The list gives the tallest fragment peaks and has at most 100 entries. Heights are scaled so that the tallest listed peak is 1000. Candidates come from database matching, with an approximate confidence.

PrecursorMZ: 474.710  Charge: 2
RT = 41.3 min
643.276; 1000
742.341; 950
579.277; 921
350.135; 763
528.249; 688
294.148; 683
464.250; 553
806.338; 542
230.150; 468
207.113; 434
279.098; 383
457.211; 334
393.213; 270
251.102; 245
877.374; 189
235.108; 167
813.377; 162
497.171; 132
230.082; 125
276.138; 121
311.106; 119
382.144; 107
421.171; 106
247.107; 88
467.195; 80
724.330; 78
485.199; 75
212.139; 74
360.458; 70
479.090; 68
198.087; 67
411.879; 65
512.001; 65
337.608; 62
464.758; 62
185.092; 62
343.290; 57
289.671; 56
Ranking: {"AAYDAYM[Oxidation]K": 0.99}
Modifications: oxidation on M7
Chemical formula: C42H61N9O14S
Calculated monoisotopic mass: 947.4059 Da
Matched intensity: 76%
Protein: L-cysteine S-thiosulfotransferase subunit SoxA (soxA, Q8KDM7)
Taxon: Chlorobaculum tepidum
Order not shown by the fragments: M7-K8
Ion assignments:
230.150: y2-CH4SO
276.138: y2-H2O
294.148: y2
350.135: internal AYD
382.144: internal AYM[Oxidation]
393.213: y3-CH4SO
421.171: b4
457.211: y3
464.250: y4-CH4SO
497.171: internal DAYM[Oxidation]
528.249: y4
579.277: y5-CH4SO
643.276: y5
742.341: y6-CH4SO
806.338: y6
813.377: y7-CH4SO
877.374: y7

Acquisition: In terms of species, the sample is from Chlorobaculum tepidum TLS. Sample conditions: material: whole cell lysate; time: 20 hours post incubation. Proteins were subjected to digestion with trypsin. Fragmented by HCD.